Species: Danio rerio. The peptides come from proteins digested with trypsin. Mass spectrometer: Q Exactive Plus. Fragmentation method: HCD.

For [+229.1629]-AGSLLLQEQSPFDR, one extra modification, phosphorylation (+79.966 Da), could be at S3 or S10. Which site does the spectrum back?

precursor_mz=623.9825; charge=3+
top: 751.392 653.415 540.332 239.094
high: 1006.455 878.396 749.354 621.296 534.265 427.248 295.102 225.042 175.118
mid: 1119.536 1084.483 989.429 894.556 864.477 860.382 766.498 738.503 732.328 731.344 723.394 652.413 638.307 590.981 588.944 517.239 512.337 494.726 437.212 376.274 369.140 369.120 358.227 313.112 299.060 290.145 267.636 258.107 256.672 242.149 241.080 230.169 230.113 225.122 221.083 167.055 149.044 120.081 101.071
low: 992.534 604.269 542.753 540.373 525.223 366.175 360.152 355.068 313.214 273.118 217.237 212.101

What is seen for y5 at 621.296, b5 at 751.392 and y7 at 878.396 fits S3 and does not fit S10. Site: S3. Peptide: [+229.1629]-AGS[+79.9663]LLLQEQSPFDR.

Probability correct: 0.99
Ions assigned:
mz,ion
540.332,b4-H3PO4
653.415,b5-H3PO4
751.392,b5
175.118,y1
621.296,y5
878.396,y7
534.265,y4
1006.455,y8
749.354,y6
427.248,b3-H3PO4
766.498,b6-H3PO4
242.149,LQ internal
989.429,y8-NH3
723.394,a5
864.477,b6
732.328,y6-NH3
494.726,y8-H2O++
101.071,immonium Q
860.382,y7-H2O
267.636,y4++
258.107,QE internal
437.212,y3
517.239,y4-NH3
638.307,b4
230.169,cleaved tag
1119.536,y9
731.344,y6-H2O
230.113,QE-CO internal
120.081,immonium F
290.145,y2
894.556,b7-H3PO4
358.227,b2
273.118,y2-NH3
366.175,y6-H2O++
525.223,b3
604.269,y5-NH3
360.152,PFD internal
992.534,b7